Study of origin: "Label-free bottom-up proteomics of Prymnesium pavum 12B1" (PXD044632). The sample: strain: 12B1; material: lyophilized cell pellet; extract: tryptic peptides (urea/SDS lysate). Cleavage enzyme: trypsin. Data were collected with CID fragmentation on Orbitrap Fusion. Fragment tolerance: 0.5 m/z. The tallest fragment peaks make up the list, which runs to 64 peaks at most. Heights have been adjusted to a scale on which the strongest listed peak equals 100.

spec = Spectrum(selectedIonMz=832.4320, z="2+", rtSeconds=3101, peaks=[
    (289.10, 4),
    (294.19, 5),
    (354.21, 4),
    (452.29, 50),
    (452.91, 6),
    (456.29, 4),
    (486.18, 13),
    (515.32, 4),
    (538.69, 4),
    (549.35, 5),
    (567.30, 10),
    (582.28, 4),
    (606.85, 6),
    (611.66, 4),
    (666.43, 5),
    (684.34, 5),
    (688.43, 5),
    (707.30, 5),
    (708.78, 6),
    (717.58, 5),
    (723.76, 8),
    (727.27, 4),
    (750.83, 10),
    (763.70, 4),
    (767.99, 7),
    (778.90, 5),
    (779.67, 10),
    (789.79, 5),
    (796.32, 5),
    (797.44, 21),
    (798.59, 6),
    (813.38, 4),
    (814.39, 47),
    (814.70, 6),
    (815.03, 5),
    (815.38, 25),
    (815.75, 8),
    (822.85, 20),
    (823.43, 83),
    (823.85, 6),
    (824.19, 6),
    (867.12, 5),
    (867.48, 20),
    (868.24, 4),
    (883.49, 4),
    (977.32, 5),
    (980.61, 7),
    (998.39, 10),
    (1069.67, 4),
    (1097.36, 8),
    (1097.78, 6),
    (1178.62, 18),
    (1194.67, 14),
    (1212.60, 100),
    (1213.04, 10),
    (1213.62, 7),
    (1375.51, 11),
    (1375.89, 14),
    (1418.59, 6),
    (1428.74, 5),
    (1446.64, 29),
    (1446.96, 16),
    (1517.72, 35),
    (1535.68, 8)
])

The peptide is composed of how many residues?
Number of residues: 15.

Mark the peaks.
y3 +AAK = 289.10, y4 +Y = 452.29, y5 +D = 567.30, y11 = 1178.62, y13^2+ +VR = 717.58, y14^2+ +T = 767.99, b4 = 486.18, b6 +PT = 684.34, b7 +I = 797.44, b9 +SN = 998.39, b10 +V = 1097.36, b11 +D = 1212.60, b12 +Y = 1375.89, b13 +A = 1446.64, b13^2+ = 723.76, b14 +A = 1517.72, b11-H2O = 1194.67, b13-H2O = 1428.74, a10 = 1069.67, y8 or b8-NH3 = 867.48, prec-H2O^2+ = 823.43, b7 isotope = 798.59

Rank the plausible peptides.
{"ETVRPTISNVDYAAK": 0.99}

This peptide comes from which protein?
Uncharacterized protein (AB1Y20_009548, A0AB34K6T9), residues 169 to 183.